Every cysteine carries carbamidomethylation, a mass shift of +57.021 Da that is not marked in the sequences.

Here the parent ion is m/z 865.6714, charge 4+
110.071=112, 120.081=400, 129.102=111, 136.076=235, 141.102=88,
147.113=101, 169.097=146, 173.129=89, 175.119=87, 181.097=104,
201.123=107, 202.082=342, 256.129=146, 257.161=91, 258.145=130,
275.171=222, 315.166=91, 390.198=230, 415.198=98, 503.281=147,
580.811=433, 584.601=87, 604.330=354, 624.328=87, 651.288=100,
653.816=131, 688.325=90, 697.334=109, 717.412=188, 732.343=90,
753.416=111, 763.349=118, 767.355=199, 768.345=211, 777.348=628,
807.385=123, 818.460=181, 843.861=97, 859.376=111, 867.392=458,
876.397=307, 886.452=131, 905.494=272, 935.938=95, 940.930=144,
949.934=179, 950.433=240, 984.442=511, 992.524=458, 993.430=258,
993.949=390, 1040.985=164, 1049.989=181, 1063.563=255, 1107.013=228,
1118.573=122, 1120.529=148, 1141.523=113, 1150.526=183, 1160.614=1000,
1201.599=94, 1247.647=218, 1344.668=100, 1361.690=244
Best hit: SNPSHQRPFSPASCPTFSLNSPASSTLTLDQK
Posterior probability: 99%
Monoisotopic mass: 3458.6525 Da; Precursor mass error: +1.2 ppm; Backbone bonds with an ion: 21 of 31; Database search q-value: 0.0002; From protein: Muscular LMNA-interacting protein (MLIP, Q5VWP3); Taxon: Homo sapiens; Measured neutral mass: 3458.656 Da
Assigned peaks:
mz,ion
110.071,imm H
120.081,imm F
129.102,y1-H2O
141.102,PA-CO internal
147.113,y1
169.097,PA internal
173.129,SL-CO internal
201.123,SL internal
202.082,b2
256.129,SPA internal
257.161,y2-H2O
258.145,y2-NH3
275.171,y2
315.166,SLN internal
390.198,y3
503.281,y4
580.811,y11++
584.601,b16+++
604.330,y5
624.328,y12++
651.288,b6
653.816,b12++
688.325,b13-H2O++
697.334,b13++
717.412,y6
767.355,b21+++
768.345,b14-H2O++
777.348,b14++
807.385,b7
818.460,y7
867.392,b16-H2O++
876.397,b16++
905.494,y8
940.930,b17-H2O++
949.934,b17++
950.433,b17++ isotope
984.442,b18-H2O++
992.524,y9
1040.985,b19-H2O++
1049.989,b19++
1063.563,y10
1107.013,b20++
1120.529,b10-H2O
1141.523,b21-H2O++
1150.526,b21++
1160.614,y11
1247.647,y12
1344.668,y13-NH3
1361.690,y13

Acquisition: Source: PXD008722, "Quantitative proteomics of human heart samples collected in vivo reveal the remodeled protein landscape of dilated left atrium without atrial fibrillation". The sample was taken from Homo sapiens. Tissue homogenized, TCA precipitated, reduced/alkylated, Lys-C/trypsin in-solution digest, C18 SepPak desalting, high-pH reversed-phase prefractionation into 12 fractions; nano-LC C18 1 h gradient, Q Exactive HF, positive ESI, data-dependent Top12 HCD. The sample: material: right atrium biopsy; clinical group: mitral valve regurgitation; fraction: 5. Protease: trypsin. Acquired with HCD fragmentation.